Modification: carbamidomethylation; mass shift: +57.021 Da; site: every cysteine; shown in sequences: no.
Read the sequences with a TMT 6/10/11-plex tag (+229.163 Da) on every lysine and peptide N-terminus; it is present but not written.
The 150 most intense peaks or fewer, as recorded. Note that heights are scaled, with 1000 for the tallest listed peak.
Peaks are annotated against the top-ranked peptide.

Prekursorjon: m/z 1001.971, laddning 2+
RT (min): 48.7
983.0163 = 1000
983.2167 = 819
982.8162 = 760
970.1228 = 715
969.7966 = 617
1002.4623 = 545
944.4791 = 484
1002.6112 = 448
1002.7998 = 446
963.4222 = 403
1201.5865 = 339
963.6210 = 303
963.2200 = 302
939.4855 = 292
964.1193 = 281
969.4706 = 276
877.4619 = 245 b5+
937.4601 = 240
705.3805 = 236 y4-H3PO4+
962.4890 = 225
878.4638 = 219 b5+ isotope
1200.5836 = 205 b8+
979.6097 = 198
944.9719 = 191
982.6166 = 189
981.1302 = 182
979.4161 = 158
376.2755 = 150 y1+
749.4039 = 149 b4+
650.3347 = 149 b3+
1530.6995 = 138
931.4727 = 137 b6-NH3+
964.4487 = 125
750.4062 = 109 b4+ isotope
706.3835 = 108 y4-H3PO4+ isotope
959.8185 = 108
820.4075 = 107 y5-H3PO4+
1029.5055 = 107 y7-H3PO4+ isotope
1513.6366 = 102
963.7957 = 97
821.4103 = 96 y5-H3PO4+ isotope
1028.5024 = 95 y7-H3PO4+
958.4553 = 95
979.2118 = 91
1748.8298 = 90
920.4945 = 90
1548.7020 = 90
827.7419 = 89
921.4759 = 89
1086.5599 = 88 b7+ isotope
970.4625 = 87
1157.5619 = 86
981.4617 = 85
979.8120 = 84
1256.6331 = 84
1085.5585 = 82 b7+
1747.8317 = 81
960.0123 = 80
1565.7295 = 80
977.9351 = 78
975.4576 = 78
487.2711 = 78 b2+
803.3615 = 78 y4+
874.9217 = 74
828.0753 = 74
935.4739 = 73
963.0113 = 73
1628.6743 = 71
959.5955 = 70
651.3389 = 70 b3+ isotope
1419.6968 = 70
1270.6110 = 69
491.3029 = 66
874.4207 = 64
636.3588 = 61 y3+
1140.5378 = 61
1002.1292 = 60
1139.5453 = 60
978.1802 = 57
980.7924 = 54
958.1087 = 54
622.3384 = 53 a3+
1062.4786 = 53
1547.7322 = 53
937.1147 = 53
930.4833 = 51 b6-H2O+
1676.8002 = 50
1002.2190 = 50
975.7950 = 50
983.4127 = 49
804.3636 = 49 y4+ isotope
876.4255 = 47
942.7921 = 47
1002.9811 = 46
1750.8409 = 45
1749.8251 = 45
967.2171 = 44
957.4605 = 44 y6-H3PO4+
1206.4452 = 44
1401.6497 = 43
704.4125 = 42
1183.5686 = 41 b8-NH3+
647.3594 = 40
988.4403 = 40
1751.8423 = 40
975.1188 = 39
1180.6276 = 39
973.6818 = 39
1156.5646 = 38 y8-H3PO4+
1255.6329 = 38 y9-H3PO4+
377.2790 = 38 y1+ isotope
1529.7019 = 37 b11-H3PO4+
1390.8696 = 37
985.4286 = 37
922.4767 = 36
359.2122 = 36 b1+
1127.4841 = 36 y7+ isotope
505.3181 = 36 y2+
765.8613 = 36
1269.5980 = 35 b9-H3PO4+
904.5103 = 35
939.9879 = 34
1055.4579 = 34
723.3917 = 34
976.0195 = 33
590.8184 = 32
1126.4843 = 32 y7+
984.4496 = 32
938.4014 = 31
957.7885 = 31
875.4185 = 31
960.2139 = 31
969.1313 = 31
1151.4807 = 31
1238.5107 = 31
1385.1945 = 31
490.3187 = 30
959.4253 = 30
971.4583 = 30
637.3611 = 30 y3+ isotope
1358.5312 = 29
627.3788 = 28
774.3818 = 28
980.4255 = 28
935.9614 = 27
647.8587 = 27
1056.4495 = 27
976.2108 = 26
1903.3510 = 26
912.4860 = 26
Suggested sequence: EQYVQAHDS[+79.9663]MEK
Match confidence: very high, 99%
Molecular formula: C77[13C]8H134N19[15N]2O30PS | Monoisotopic mass: 2001.9273 Da | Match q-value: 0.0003 | Protein: Mediator of RNA polymerase II transcription subunit 11, putative (PF3D7_0505900, C0H4C7) | Protein's organism: Plasmodium falciparum | Precursor neutral mass: 2001.927 Da

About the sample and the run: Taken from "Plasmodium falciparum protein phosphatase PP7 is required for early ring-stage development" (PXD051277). This one is from Plasmodium falciparum 3D7. The sample: strain: 3D7 DiCre PP7-HA:loxP; material: schizonts (saponin-lysed parasite pellet); medium: RPMI 1640 with Albumax II in human erythrocytes; extract: SMOAC phosphopeptide enrichment, basic reversed-phase fractionation; tmt channels: vehicle (DMSO) vs rapamycin-induced PP7 disruption, 5 each; fraction: fraction 4. The proteins were cleaved with trypsin. Note that the data were acquired on Orbitrap Eclipse with CID fragmentation.